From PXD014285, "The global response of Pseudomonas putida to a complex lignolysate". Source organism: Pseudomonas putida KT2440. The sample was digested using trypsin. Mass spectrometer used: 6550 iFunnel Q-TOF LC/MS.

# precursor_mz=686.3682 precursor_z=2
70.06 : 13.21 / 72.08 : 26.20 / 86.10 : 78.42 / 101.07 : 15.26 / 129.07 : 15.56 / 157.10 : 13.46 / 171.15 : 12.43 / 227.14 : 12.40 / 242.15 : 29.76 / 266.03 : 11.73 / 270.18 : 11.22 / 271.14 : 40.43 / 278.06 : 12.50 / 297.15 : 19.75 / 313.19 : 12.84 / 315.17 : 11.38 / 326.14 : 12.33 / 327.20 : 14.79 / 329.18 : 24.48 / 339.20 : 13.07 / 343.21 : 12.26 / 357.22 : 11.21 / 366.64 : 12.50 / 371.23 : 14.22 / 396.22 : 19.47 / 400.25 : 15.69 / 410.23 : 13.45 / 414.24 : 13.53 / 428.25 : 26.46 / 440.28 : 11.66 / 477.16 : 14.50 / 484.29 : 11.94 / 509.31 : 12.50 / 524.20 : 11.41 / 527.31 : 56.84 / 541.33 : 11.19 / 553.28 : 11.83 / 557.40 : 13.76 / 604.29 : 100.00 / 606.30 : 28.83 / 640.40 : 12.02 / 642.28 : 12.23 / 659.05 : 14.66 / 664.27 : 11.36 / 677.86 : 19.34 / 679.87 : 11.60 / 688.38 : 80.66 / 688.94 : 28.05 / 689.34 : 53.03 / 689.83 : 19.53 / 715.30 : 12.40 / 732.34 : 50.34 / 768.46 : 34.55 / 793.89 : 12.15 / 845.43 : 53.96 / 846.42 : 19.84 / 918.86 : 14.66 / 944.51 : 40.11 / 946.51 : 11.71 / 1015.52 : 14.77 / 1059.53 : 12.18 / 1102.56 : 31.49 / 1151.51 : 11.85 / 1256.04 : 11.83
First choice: VGISAVIQPGGSMR
Posterior probability: 99%
Mods: none | Formula: C58H102N18O18S | Theoretical neutral mass: 1370.7340 Da | Mass error: -8.9 ppm | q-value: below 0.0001 | Order not fixed by the main ion series: V1-G2, P9-R14
Fragment assignments:
70.06 : 13.21 P immonium / 72.08 : 26.20 V immonium / 86.10 : 78.42 L/I immonium / 101.07 : 15.26 Q immonium / 129.07 : 15.56 unknown / 157.10 : 13.46 b2 / 171.15 : 12.43 unknown / 227.14 : 12.40 unknown / 242.15 : 29.76 internal-IQ / 266.03 : 11.73 unknown / 270.18 : 11.22 b3 / 271.14 : 40.43 unknown / 278.06 : 12.50 unknown / 297.15 : 19.75 unknown / 313.19 : 12.84 unknown / 315.17 : 11.38 unknown / 326.14 : 12.33 unknown / 327.20 : 14.79 unknown / 329.18 : 24.48 internal-GISA / 339.20 : 13.07 b4-H2O / 343.21 : 12.26 unknown / 357.22 : 11.21 b4 / 366.64 : 12.50 unknown / 371.23 : 14.22 internal-ISAV / 396.22 : 19.47 internal-IQPG / 400.25 : 15.69 a5 / 410.23 : 13.45 b5-H2O / 414.24 : 13.53 unknown / 428.25 : 26.46 b5 / 440.28 : 11.66 unknown / 477.16 : 14.50 unknown / 484.29 : 11.94 unknown / 509.31 : 12.50 b6-H2O / 524.20 : 11.41 unknown / 527.31 : 56.84 b6 / 541.33 : 11.19 unknown / 553.28 : 11.83 unknown / 557.40 : 13.76 unknown / 604.29 : 100.00 y6 / 606.30 : 28.83 unknown / 640.40 : 12.02 b7 / 642.28 : 12.23 unknown / 659.05 : 14.66 unknown / 664.27 : 11.36 unknown / 677.86 : 19.34 precursor-NH3++ / 679.87 : 11.60 unknown / 688.38 : 80.66 unknown / 688.94 : 28.05 unknown / 689.34 : 53.03 unknown / 689.83 : 19.53 unknown / 715.30 : 12.40 unknown / 732.34 : 50.34 y7 / 768.46 : 34.55 b8 / 793.89 : 12.15 unknown / 845.43 : 53.96 y8 / 846.42 : 19.84 unknown / 918.86 : 14.66 unknown / 944.51 : 40.11 y9 / 946.51 : 11.71 unknown / 1015.52 : 14.77 y10 / 1059.53 : 12.18 unknown / 1102.56 : 31.49 y11 / 1151.51 : 11.85 unknown / 1256.04 : 11.83 unknown